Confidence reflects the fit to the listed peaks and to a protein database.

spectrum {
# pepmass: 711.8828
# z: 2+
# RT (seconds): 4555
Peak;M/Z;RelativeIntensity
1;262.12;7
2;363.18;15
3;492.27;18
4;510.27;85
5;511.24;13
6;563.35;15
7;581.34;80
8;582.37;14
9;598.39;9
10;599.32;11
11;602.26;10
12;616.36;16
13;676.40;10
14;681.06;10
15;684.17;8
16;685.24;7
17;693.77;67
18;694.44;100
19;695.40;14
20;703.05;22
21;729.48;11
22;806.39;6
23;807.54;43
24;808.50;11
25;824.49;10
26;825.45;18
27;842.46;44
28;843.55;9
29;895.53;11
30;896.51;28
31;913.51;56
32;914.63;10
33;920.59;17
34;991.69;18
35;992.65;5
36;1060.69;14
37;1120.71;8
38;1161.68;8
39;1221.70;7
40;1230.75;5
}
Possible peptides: {"NSTEALLLAFTSR": "99%"}
Modified residues: none; Elemental formula: C62H103N17O21; Calculated monoisotopic mass: 1421.7514 Da; Share of listed intensity explained: 88%; Bonds covered: 10 of 12; Precursor neutral mass: 1421.751 Da; Residues the ladder does not order: N1-S2, S12-R13
Assigned peaks: y2 at 262.12; y3 at 363.18; y4 at 510.27; y5 at 581.34; y6 at 694.44; y7 at 807.54; y8 at 920.59; y9 at 991.69; y10 at 1120.71; y11 at 1221.70; b6 at 616.36; b7 at 729.48; b8 at 842.46; b9 at 913.51; b10 at 1060.69; b11 at 1161.68; y4-H2O at 492.27; y5-H2O at 563.35; y6-H2O at 676.40; b6-H2O at 598.39; b6-NH3 at 599.32; b8-H2O at 824.49; b8-NH3 at 825.45; b9-H2O at 895.53; b9-NH3 at 896.51; b12-H2O at 1230.75; precursor-H2O 2+ at 703.05; y4 isotope at 511.24; y5 isotope at 582.37; y6 isotope at 695.40; y7 isotope at 808.50; b8 isotope at 843.55; b9 isotope at 914.63; y9 isotope at 992.65

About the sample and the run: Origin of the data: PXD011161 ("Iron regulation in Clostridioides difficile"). Sample organism: Clostridioides difficile 050-P50-2011. The study examines how Clostridioides difficile adapts to iron limitation and what role the ferric uptake regulator Fur plays, using transcriptomics, proteomics and metabolomics. Wild type and a fur mutant were grown in minimal medium with low (0.2 µM) or high (15 µM) iron and harvested in exponential phase. Sample details: material: cells (cytoplasmic proteome); genotype: wild type; treatment: high iron; dose: 15 µM iron; time: exponential growth phase; medium: Clostridium difficile minimal medium (CDMM). The proteins were cleaved with trypsin. The mass spectrometer used was LTQ Orbitrap Elite, with CID as the fragmentation method. Fragment tolerance: 0.5 m/z.